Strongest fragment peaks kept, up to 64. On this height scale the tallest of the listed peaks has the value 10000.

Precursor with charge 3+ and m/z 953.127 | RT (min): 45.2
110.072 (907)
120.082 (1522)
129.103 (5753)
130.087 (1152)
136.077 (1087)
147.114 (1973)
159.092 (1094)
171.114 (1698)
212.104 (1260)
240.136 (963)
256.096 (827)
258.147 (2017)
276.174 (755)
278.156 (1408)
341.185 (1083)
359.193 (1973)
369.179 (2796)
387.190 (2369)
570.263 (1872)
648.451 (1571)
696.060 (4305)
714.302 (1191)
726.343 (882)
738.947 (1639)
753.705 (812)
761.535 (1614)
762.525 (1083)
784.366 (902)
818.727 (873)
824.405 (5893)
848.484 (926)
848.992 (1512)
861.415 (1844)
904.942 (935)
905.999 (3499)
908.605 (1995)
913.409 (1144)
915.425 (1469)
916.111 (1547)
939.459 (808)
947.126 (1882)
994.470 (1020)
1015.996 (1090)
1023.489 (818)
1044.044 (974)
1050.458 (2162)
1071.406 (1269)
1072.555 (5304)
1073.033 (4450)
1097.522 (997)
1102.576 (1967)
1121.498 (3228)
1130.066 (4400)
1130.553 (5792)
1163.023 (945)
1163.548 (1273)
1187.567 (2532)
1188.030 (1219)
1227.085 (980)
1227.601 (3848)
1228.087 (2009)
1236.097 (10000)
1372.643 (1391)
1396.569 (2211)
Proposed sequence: IGSEPDN(deam)GVNKLFNHLAHEVDEYMK, 0.90
Chemical formula: C125H189N33O42S | Calculated mass: 2856.3389 Da | From protein: Uncharacterized protein (C3Y92_08715, A0A4V0YQS3) | Residues: 54-78 | Observed mass: 2856.359 Da
Explained peaks: 110.072 is imm. H | 120.082 is imm. F | 129.103 is y1-18 | 130.087 is y1-17 | 136.077 is imm. Y | 147.114 is y1 | 171.114 is b2 | 240.136 is b3-18 | 258.147 is b3 | 278.156 is y2 | 359.193 is a4 | 369.179 is b4-18 | 387.190 is b4 | 570.263 is y4 | 714.302 is b7 | 784.366 is y6 | 913.409 is y7 | 947.126 is prec-18^3+ | 1044.044 is y17^2+ | 1050.458 is y8 | 1072.555 is y18^2+ | 1121.498 is y9 | 1130.066 is y19^2+ | 1187.567 is y20^2+ | 1227.085 is y21-18^2+ | 1227.601 is y21-17^2+ | 1236.097 is y21^2+ | 1372.643 is y24^2+

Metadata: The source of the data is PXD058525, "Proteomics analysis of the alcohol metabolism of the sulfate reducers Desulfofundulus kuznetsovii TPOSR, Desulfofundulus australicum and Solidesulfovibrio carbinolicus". Conditions of this sample: material: cells; genotype: wild type; treatment: electron donor: methanol; dose: 20 mM; medium: sulfate basal medium with cobalt and vitamin B12; time: mid-exponential phase. Proteins were subjected to digestion with trypsin. These are HCD spectra acquired on Orbitrap Exploris 480.